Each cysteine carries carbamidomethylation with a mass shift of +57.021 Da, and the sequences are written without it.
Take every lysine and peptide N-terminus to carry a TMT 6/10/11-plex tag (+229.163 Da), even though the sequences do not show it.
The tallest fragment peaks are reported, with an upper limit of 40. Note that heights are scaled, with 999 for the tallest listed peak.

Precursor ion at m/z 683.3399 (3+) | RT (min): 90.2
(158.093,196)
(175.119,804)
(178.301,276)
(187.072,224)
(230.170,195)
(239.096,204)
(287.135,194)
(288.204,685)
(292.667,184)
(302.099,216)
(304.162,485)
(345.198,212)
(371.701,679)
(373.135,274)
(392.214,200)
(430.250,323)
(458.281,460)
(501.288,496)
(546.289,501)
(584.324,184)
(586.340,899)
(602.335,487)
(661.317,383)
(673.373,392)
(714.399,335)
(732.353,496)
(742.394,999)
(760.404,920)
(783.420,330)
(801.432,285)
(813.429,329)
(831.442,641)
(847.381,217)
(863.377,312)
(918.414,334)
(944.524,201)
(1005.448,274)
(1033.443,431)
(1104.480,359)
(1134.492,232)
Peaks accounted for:
y1-NH3: 158.093
y1: 175.119
AD internal: 187.072
tag ion: 230.170
y2-NH3: 287.135
DAD internal: 302.099
y2: 304.162
ADAD internal: 373.135
b2: 430.250
b3: 501.288
y4: 546.289
b4-H2O: 584.324
b4: 602.335
y5: 661.317
b5: 673.373
y6: 732.353
b6-H2O: 742.394
b6: 760.404
b7-H2O: 813.429
b7: 831.442
y7: 847.381
y8: 918.414
b8: 944.524
y9: 1033.443
y10: 1104.480
Proposed peptide: AEATASALADADADLEER
Assignment confidence: firm
Other contenders: none close
Chemical formula: C81[13C]4H139N22[15N]O35
Error: +3.4 ppm
Backbone bonds with an ion: 15 of 17
Protein match: Charged multivesicular body protein 2a (Chmp2a, Q9DB34)
Location: 198-215
Species: Mus musculus
Order not shown by the fragments: A1-E2, L15-E16
Likely also present: DLQQSIEAASDEEDLR/3 at m/z 683.34, with y2 288.204, b2 458.281, b3 586.340, b4 714.399, b5 801.432, y7 863.377, y9 1005.448, y10 1134.492

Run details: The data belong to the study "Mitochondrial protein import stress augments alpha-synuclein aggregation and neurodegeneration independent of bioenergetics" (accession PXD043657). Sample from Mus musculus. Mouse model of Parkinson disease expressing A53T alpha-synuclein was compared with the same model carrying a mild mitochondrial protein import clogger (Ant1 mutant). Detergent-insoluble fractions of spinal cord were analysed by TMT proteomics to find co-aggregating mitochondrial proteins. Experimental condition: material: spinal cord, Triton X-100 insoluble fraction; extract: 0.5% Triton X-100 insoluble fraction. Cleavage enzyme: trypsin. Which instrument? Orbitrap Fusion Lumos.